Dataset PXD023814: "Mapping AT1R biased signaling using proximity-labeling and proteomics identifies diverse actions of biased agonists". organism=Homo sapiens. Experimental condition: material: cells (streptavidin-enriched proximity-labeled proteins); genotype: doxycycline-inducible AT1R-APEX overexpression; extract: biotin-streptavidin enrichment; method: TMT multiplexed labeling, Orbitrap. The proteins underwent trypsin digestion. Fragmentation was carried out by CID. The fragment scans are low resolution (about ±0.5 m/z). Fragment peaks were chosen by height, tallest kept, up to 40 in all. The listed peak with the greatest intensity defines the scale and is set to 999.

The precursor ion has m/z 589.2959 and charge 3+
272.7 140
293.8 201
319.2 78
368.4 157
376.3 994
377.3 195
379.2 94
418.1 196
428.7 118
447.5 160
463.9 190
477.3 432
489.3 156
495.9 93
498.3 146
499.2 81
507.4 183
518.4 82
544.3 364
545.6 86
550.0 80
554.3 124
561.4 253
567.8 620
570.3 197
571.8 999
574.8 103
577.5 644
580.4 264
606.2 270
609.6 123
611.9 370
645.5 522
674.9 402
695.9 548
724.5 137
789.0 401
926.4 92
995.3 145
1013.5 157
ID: (+42.01)-M(+15.99)EVMNLM(+15.99)EQPIK(+229.16)
Probability: 0.70
Other contenders: (+42.01)-M(+15.99)EVM(+15.99)NLMEQPIK(+229.16) - 0.25
Precursor neutral mass: 1764.866 Da
Annotated peaks (first sequence): y1 at 376.3, y2 at 489.3, y3^2+ at 293.8, y6^2+ at 495.9, y8^2+ at 609.6, y9^2+ at 674.9, y10^2+ at 724.5, y11^2+ at 789.0, b2 at 319.2, b3 at 418.1, b11^2+ at 695.9, y1 13C at 377.3